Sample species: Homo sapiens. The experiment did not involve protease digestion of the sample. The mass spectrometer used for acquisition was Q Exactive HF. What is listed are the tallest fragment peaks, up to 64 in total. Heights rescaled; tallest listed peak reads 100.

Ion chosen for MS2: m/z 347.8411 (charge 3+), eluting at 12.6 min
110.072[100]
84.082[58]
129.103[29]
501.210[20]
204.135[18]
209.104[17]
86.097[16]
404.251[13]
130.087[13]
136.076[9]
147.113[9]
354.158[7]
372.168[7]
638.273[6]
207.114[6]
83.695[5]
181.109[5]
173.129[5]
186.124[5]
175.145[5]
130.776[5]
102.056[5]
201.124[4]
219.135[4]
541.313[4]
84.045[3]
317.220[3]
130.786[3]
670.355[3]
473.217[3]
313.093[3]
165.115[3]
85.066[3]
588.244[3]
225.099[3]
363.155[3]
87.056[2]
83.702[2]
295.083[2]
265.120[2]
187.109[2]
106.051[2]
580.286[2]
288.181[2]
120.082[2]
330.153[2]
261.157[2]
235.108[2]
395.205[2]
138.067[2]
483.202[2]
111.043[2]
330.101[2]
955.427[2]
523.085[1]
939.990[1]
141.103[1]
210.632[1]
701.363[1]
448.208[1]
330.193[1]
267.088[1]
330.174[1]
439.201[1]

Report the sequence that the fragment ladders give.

The precursor m/z of 347.8411 at charge 3+ translates to a neutral mass of 1040.501 Da.

The y ladder begins at 19.018 (water plus a proton) and is read from the C-terminus:
y1 147.113: +128.095 = K
y2 204.135: +57.022 = G
y3 317.220: +113.085 = L/I
y4 404.251: +87.031 = S
y5 541.313: +137.062 = H
y6 670.355: +129.042 = E
Gap between the last y ion and the whole peptide (MH+): 371.15 = an open gap

b fragments, read from the N-terminus, starting with one proton (1.007):
b2 209.104: +208.097 = possibly A + H (order not shown)
b3 372.168: +163.064 = Y
b4 501.210: +129.042 = E
b5 638.273: +137.063 = H

Partial sequence: [208.097]YEHSLGK. L is written for L/I.

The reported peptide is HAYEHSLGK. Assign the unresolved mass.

- HA: calculated 208.096, observed 208.097
Total: 1040.504 Da calculated, 1040.501 Da from the precursor.

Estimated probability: 99%
Explained peaks: 110.072 -> imm. H | 84.082 -> imm. K-NH3 | 129.103 -> y1-H2O | 501.210 -> b4 | 204.135 -> y2 | 209.104 -> b2 | 86.097 -> imm. L/I | 404.251 -> y4 | 130.087 -> y1-NH3 | 136.076 -> imm. Y | 147.113 -> y1 | 354.158 -> b3-H2O | 372.168 -> b3 | 638.273 -> b5 | 207.114 -> int. AY-CO | 181.109 -> a2 | 173.129 -> int. SL-CO | 186.124 -> y2-H2O | 102.056 -> imm. E | 201.124 -> int. SL | 541.313 -> y5 | 84.045 -> imm. E-H2O | 317.220 -> y3 | 670.355 -> y6 | 473.217 -> a4 | 225.099 -> int. HS | 363.155 -> b6(2+) | 187.109 -> y2-NH3 | 235.108 -> int. AY | 395.205 -> int. HSLG | 483.202 -> b4-H2O | 448.208 -> b8(2+) | 439.201 -> b8-H2O(2+)